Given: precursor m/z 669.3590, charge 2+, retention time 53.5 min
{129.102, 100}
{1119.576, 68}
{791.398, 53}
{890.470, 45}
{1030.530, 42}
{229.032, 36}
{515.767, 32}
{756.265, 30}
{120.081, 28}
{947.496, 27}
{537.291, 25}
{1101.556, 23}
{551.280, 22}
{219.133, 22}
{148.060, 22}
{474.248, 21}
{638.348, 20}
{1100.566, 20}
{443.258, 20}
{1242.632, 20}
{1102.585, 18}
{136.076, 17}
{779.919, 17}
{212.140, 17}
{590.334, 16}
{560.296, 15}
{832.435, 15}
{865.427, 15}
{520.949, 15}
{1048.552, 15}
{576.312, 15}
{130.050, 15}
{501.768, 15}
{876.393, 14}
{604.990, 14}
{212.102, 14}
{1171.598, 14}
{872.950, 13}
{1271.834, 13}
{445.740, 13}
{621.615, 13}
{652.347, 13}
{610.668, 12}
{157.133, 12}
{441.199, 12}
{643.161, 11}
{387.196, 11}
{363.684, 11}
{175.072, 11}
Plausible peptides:
1. KATAAFSNVGTAIS (prob. 0.99)
Modifications: none; Molecular formula: C58H96N16O20; Share of listed intensity explained: 44%; Backbone bonds with an ion: 7 of 13; Order not fixed by the main ion series: K1-A5, S7-N8, I13-S14
Annotation:
- 120.081: Imm-F
- 219.133: y2
- 387.196: b8-H2O 2+
- 443.258: b5
- 445.740: b9 2+
- 474.248: b10 2+
- 515.767: b11-H2O 2+
- 551.280: b12-H2O 2+
- 560.296: b12 2+
- 590.334: b6
- 791.398: b8
- 890.470: b9
- 947.496: b10
- 1030.530: b11-H2O
- 1048.552: b11
- 1101.556: b12-H2O
- 1119.576: b12

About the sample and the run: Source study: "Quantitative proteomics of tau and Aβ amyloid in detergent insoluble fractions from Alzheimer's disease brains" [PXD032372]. Organism of origin: Homo sapiens. enzyme=Lys-N. Fragment spectra were generated by HCD and measured on Orbitrap Eclipse.